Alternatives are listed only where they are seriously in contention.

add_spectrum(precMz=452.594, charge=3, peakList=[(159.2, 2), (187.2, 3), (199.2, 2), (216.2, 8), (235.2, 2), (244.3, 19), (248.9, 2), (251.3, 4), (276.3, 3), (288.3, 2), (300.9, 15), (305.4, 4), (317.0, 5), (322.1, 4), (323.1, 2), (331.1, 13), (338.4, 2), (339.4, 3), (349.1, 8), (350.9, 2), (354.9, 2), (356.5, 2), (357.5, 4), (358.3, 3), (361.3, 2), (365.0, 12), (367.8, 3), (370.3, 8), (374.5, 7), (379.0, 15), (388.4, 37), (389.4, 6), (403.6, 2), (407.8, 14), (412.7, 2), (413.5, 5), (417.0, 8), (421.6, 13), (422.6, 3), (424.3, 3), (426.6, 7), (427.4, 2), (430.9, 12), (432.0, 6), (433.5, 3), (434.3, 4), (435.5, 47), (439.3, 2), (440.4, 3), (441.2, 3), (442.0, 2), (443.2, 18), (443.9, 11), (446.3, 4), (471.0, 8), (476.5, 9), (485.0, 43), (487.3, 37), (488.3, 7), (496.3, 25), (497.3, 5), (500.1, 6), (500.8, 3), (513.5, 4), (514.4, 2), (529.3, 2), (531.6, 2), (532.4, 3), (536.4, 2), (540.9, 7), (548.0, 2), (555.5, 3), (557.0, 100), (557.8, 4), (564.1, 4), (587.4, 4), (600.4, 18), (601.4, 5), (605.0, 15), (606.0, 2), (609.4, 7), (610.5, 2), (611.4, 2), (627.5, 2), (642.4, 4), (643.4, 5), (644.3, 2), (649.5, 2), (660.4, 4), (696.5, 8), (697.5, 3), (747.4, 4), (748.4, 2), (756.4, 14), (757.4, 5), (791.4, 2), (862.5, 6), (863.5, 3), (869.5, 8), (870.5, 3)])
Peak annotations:
* 159.2 = Imm-W
* 244.3 = y2
* 300.9 = y6^2
* 379.0 = b6^2
* 388.4 = y4
* 389.4 = y4+i
* 435.5 = b7^2
* 485.0 = b8^2
* 487.3 = y5
* 488.3 = y5+i
* 557.0 = b10^2
* 600.4 = y6
* 601.4 = y6+i
* 643.4 = b5
* 644.3 = b5+i
* 756.4 = b6
* 757.4 = b6+i
* 869.5 = b7
* 870.5 = b7+i
Proposed peptide: DNKVWLLVGSPK, 90%; TKQELRIDPQK, 5%
More than one peptide fits the precursor and some of the fragments.
Mods: none | Elemental formula: C63H102N16O17 | Theoretical neutral mass: 1354.7609 Da | Matched intensity: 49% | Bonds covered: 5 of 11 | Neutral mass: 1354.760 Da

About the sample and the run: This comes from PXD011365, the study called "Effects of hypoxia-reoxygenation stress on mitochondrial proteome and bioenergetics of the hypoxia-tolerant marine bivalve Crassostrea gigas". Sample: Magallana gigas. Recorded for this sample: material: gill mitochondria; extract: phosphoprotein-enriched mitochondrial proteins. Protease: trypsin. Fragment m/z values are accurate only to about 0.5.